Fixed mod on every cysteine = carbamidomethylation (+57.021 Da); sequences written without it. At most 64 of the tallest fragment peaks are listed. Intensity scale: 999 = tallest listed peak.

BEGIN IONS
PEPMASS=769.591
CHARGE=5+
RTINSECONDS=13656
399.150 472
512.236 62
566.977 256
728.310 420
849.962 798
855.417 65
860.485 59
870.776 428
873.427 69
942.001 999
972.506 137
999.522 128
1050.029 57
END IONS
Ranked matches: {"EGSITSVQAVYVPADDLTDPSPATTFAHLDATVVLSR": "possible"}
Assigned peaks:
y18^2: 942.001
y16^2: 849.962
internal PADD: 399.150
y25^3: 870.776
y16^3: 566.977
b10: 972.506
y19^2: 999.522
b9: 873.427
b9-H2O: 855.417
internal PADDL: 512.236
y8: 860.485
y20^2: 1050.029

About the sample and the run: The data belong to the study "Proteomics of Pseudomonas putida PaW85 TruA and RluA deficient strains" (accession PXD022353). The sample under study is from Pseudomonas putida KT2440. Sample details: strain: PaW85 (KT2440 isogenic); material: whole cells; genotype: rluA deletion; medium: M9 glucose + casamino acids; time: mid-log phase. The enzyme used for digestion was trypsin. For these measurements the instrument was LTQ Orbitrap XL.